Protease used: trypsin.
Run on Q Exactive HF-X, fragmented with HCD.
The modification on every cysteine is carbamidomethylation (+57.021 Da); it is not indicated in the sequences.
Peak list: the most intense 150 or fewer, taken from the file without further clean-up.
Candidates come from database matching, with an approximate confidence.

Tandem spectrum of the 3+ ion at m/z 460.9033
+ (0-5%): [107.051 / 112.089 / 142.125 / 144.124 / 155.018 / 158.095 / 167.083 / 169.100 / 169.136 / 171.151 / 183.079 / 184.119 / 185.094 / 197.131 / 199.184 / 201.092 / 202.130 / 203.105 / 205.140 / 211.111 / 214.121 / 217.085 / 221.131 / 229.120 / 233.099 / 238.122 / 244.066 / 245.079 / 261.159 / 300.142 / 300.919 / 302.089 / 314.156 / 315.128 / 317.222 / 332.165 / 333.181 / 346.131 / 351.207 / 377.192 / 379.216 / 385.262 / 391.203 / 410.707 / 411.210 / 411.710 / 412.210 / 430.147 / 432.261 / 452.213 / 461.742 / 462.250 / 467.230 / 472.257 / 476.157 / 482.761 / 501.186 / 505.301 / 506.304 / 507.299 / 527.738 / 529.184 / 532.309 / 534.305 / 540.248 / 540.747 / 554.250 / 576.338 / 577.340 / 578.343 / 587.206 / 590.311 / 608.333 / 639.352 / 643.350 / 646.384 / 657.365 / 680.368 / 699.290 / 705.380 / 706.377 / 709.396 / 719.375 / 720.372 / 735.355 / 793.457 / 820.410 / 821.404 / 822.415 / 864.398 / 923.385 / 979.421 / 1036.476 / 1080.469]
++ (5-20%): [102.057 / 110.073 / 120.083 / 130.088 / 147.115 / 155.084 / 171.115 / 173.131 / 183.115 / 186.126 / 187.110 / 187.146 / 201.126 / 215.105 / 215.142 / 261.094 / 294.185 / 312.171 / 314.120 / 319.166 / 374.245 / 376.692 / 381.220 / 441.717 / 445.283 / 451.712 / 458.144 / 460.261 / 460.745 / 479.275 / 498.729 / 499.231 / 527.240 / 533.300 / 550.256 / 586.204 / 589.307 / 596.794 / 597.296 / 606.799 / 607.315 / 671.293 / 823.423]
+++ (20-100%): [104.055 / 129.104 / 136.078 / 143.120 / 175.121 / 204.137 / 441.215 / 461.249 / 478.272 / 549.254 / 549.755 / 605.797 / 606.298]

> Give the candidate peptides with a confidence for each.
  GLITDEERYER (99%)

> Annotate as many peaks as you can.
175.12 y1
467.23 y3
312.17 y4²⁺
376.69 y5²⁺
441.22 y6²⁺
498.73 y7²⁺
549.25 y8²⁺
605.80 y9²⁺
171.12 b2
158.10 y1-NH3
735.36 y5-NH3
864.40 y6-NH3
979.42 y7-NH3
1080.47 y8-NH3
540.25 y8-H2O²⁺
596.79 y9-H2O²⁺
143.12 a2
187.15 IT-CO internal
197.13 IT-H2O internal
215.14 IT internal
217.09 TD internal
245.08 DE internal
346.13 TDE internal
102.06 Imm-E
112.09 Imm-R-NH3
136.08 Imm-Y
144.12 a2 isotope
377.19 y5²⁺ isotope
441.72 y6²⁺ isotope
499.23 y7²⁺ isotope
549.76 y8²⁺ isotope
550.26 y8²⁺ 2nd isotope
597.30 y9-H2O²⁺ isotope
606.30 y9²⁺ isotope
606.80 y9²⁺ 2nd isotope